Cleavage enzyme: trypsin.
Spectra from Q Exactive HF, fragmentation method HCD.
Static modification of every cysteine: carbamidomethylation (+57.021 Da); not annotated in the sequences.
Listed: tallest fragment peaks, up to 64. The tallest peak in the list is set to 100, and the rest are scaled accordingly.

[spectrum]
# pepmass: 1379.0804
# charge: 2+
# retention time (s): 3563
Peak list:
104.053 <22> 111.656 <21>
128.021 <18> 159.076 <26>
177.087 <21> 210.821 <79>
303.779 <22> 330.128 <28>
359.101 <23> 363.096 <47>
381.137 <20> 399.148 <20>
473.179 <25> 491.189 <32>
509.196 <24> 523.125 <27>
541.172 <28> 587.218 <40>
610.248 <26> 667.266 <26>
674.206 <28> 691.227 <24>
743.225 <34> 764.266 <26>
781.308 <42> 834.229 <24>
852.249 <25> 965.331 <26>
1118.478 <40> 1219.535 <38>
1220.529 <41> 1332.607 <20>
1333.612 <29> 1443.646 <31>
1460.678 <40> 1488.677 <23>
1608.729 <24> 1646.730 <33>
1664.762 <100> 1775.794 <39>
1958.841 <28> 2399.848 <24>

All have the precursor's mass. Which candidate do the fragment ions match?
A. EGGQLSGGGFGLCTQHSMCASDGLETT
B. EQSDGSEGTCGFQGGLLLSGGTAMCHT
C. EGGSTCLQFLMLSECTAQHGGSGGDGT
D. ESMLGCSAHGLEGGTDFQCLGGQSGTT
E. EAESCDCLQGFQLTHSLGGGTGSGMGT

The answer is E.

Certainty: 0.99
Fragment assignments:
ion	m/z
y2	177.087
y6	509.196
y7	610.248
y8	667.266
y10	781.308
y13	1118.478
y14	1219.535
y15	1332.607
y16	1460.678
y18	1664.762
b3	330.128
b7	852.249
b8	965.331
y2-H2O	159.076
y6-H2O	491.189
y16-NH3	1443.646
y18-H2O	1646.730
y19-NH3	1775.794
b4-H2O	399.148
b6-H2O	674.206
b7-H2O	834.229
b17-H2O	1958.841
internal-SCD	363.096
internal-SCDC	523.125
immonium M	104.053
y14 isotope	1220.529
y15 isotope	1333.612